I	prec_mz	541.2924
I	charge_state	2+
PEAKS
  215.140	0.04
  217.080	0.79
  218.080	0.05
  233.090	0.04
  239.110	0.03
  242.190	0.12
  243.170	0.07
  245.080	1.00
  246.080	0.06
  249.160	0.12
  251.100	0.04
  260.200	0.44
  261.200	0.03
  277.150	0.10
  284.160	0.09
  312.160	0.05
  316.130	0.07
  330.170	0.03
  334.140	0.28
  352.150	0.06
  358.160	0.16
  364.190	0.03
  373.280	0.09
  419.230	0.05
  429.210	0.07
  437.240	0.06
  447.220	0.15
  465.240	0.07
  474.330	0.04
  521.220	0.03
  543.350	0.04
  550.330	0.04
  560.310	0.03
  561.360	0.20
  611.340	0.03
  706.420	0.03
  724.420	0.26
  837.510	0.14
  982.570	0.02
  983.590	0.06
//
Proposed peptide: DELYSTIKI
Estimated probability: 0.99
Monoisotopic mass: 1080.5703 Da; Matched intensity: 74%; Cleavages seen: 6 of 8; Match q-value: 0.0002; Termini: one end was not made by the enzyme
Peak identities: 215.14: int TI, 217.08: a2, 233.09: int YS-H2O, 243.17: y2-NH3, 245.08: b2, 251.10: int YS, 260.20: y2, 330.17: a3, 334.14: int YST-H2O, 352.15: int YST, 358.16: b3, 373.28: y3, 474.33: y4, 521.22: b4, 543.35: y5-H2O, 561.36: y5, 706.42: y6-H2O, 724.42: y6, 837.51: y7

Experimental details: Derived from Rattus norvegicus. Proteolytic enzyme: trypsin. The experiment used Q Exactive HF-X as its mass spectrometer.